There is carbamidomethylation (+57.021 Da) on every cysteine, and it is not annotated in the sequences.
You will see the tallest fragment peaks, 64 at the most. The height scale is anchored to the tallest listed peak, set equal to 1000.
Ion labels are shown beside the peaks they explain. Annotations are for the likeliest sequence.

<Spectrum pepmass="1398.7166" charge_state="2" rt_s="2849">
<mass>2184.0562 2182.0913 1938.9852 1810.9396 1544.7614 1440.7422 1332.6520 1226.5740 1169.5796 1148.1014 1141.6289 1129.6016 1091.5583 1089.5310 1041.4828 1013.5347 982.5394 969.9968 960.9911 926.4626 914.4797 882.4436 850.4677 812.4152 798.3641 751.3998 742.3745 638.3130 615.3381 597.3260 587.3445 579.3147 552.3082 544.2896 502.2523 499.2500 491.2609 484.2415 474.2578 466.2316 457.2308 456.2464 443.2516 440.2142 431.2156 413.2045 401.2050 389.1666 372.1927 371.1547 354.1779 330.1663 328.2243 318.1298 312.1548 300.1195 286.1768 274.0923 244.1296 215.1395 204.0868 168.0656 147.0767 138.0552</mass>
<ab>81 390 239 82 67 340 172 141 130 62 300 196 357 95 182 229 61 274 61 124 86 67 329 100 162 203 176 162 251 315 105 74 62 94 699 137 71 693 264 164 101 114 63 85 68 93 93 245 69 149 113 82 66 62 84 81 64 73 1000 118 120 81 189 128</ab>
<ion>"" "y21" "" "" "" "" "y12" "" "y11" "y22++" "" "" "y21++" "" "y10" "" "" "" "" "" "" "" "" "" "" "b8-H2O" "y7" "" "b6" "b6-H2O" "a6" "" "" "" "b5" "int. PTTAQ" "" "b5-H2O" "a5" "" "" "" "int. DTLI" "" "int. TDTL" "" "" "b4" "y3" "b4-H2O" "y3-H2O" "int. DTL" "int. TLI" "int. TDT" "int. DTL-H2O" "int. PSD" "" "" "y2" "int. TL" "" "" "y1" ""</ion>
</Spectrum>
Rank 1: ATDTLIPGPGSLELVYKPSDPTTAQPQ
Certainty: fairly high, 90%
Modified residues: none; Elemental formula: C124H198N30O43; Monoisotopic mass: 2795.4229 Da; Source protein: Isocitrate dehydrogenase [NADP], mitochondrial (IDP1, P21954); Position in protein: 157-183; Observed mass: 2795.419 Da; Termini: one end was not made by the enzyme; Residues the ladder does not order: A1-T4, P7-V15, P18-D20, P21-A24

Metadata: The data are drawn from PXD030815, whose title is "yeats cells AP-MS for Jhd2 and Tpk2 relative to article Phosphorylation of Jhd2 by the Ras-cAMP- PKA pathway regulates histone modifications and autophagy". The sample was taken from Saccharomyces cerevisiae. Proteolysis was carried out with trypsin. How were the spectra acquired? On Q Exactive HF, using HCD.